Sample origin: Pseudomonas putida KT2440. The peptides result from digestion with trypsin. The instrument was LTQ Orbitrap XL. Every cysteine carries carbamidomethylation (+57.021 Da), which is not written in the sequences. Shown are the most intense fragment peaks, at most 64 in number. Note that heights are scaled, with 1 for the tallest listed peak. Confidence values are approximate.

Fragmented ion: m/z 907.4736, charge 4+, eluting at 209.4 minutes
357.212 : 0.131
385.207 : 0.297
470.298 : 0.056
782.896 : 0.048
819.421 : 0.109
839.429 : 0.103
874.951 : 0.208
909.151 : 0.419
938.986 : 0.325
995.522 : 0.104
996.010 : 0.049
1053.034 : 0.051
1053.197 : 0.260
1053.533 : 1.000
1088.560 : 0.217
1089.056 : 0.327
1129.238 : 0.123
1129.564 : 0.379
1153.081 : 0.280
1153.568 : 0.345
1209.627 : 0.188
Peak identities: 782.896 -> y14^2, 839.429 -> y15^2 +L, 874.951 -> y16^2 +A, 938.986 -> y17^2 +Q, 995.522 -> y18^2 +I, 1053.034 -> y19^2 +D, 1088.560 -> y20^2 +A, 1153.081 -> y21^2 +E, 1053.197 -> y29^3, 1129.238 -> y31^3 +DL, 357.212 -> b3 +IKD, 470.298 -> b4 +L, 1209.627 -> b11, 819.421 -> b15^2, 1089.056 -> y20^2 isotope, 1129.564 -> y31^3 isotope
Peptide: IKDLPADKQAEIEADIQALYAERPALAMVNSDK
Reliability: fairly high
Alternatives: -
Mods: none | Calculated monoisotopic mass: 3625.8662 Da | Precursor error: -0.2 ppm | Share of listed intensity explained: 58% | From protein: Isocitrate dehydrogenase [NADP] (idh, Q88FS1) | Protein's organism: Pseudomonas putida | Measured neutral mass: 3625.865 Da